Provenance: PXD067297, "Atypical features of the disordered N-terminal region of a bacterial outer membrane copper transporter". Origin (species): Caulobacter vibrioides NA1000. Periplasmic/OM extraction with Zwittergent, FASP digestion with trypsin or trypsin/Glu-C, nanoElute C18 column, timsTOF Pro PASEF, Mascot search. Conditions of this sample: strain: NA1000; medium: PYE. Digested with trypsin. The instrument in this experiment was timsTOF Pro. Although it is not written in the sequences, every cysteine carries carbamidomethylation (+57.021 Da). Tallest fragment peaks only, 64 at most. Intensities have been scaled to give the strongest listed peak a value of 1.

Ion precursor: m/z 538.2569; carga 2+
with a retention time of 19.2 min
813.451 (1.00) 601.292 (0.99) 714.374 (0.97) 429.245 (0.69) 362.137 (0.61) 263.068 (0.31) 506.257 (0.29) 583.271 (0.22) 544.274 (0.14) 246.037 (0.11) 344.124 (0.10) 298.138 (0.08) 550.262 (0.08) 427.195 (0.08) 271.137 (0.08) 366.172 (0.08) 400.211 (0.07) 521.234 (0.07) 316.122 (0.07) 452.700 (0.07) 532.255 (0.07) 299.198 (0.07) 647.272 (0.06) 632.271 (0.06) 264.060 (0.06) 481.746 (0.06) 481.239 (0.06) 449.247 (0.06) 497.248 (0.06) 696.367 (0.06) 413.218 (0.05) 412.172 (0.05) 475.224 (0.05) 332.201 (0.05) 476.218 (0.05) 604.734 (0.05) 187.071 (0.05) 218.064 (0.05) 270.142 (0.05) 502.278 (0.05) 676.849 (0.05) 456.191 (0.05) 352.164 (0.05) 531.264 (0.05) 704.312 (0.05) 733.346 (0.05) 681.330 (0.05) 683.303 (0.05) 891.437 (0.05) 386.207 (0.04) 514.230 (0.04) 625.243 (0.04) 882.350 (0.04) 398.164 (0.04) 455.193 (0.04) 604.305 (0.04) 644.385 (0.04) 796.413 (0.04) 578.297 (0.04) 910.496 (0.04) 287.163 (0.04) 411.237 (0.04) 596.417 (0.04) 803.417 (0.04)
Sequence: DM(ox)VLGDPNAK
Confidence: 99%
Next best: -
Mods: oxidation on M2; Chemical formula: C44H74N12O17S; Mass error: -2.1 ppm; Matched intensity: 69%; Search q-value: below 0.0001
Fragment ions: 263.068: b2; 298.138: b3-CH4SO; 344.124: b3-H2O; 362.137: b3; 398.164: int. DPNA; 411.237: y4-H2O; 429.245: y4; 475.224: b4; 506.257: precursor-CH4SO 2+; 514.230: b5-H2O; 544.274: y5; 583.271: b6-CH4SO; 601.292: y6; 647.272: b6; 696.367: y7-H2O; 714.374: y7; 796.413: y8-NH3; 813.451: y8